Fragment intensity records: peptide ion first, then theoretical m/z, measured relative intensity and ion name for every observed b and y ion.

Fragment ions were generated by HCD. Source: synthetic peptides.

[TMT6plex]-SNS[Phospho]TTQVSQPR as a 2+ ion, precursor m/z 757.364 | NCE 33
175.119 170 y1
272.172 889 y2
317.202 320 b1
400.230 230 y3
431.245 370 b2
487.262 569 y4
586.331 360 y5
598.244 80 b3
714.389 280 y6
815.437 320 y7
916.485 999 y8
928.397 140 b6
1027.466 150 b7
1242.557 150 b9

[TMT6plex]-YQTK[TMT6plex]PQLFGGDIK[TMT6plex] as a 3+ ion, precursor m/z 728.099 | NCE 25
376.276 210 y1
393.234 100 b1
489.360 689 y2
490.302 779 b4^2+
521.292 100 b2
602.350 100 y9^2+
602.858 410 b6^2+
659.400 709 b7^2+
661.408 150 y4
718.430 440 y5
732.934 679 b8^2+
761.445 210 b9^2+
789.956 90 b10^2+
831.503 120 y11^2+
847.469 999 b11^2+
865.498 440 y6
895.532 230 y12^2+
904.011 230 b12^2+
978.582 220 y7
979.598 270 b4
1203.693 390 y9
1204.709 220 b6

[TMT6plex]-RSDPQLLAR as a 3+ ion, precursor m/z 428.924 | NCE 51
175.119 979 y1
193.639 919 b1^2+
236.666 70 y4^2+
237.155 250 b2^2+
246.156 200 y2
294.669 999 b3^2+
343.195 50 b4^2+
359.240 150 y3
386.271 80 b1
407.224 60 b5^2+
472.324 110 y4
473.303 70 b2
588.330 130 b3
600.383 30 y5
685.383 30 b4
697.436 100 y6
813.442 20 b5

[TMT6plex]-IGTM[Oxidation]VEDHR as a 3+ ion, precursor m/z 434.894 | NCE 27
156.593 90 y2^2+
175.119 340 y1
214.106 50 y3^2+
278.627 80 y4^2+
312.178 999 y2
328.162 140 y5^2+
343.254 40 b1
400.276 110 b2
401.679 120 y6^2+
427.205 410 y3
501.323 629 b3
556.247 809 y4
648.359 619 b4
655.316 539 y5
747.427 110 b5
991.497 40 b7

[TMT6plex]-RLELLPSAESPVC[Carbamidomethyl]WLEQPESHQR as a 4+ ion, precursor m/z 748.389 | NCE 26
175.119 60 y1
220.622 20 y3^2+
264.138 40 y4^2+
303.178 90 y2
314.703 20 b3^2+
371.245 20 b4^2+
377.186 380 y6^2+
427.787 190 b5^2+
440.236 50 y3
441.215 70 y7^2+
476.313 30 b6^2+
505.736 100 y8^2+
519.829 40 b7^2+
527.268 100 y4
555.348 60 b8^2+
562.278 100 y9^2+
619.869 210 b9^2+
655.318 60 y10^2+
656.311 70 y5
663.385 549 b10^2+
711.911 30 b11^2+
712.997 70 y18^3+
735.333 120 y11^2+
741.482 10 b4
753.364 999 y6
761.446 799 b12^2+
833.394 60 y13^2+
841.461 999 b13^2+
854.566 90 b5
876.910 30 y14^2+
881.422 280 y7
896.793 20 b21^3+
934.501 380 b14^2+
939.479 20 b22^3+
941.431 10 y15^2+
991.043 150 b15^2+
1010.465 370 y8
1020.466 20 y17^2+
1055.564 200 b16^2+
1068.992 60 y18^2+
1119.593 110 b17^2+
1123.549 120 y9
1125.534 20 y19^2+
1238.731 10 b9
1309.628 50 y10
1325.763 20 b10
1469.659 30 y11

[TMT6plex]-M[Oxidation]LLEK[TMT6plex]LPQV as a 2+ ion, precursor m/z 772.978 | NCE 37
246.145 150 y2
343.198 999 y3
377.206 430 b1
456.282 120 y4
490.290 160 b2
528.337 300 y7^2+
545.341 440 b5^2+
601.883 569 b6^2+
603.374 120 b3
650.409 50 b7^2+
714.438 180 b8^2+
813.540 240 y5
942.582 190 y6
1055.666 180 y7
1089.674 50 b5
1168.750 150 y8
1202.758 60 b6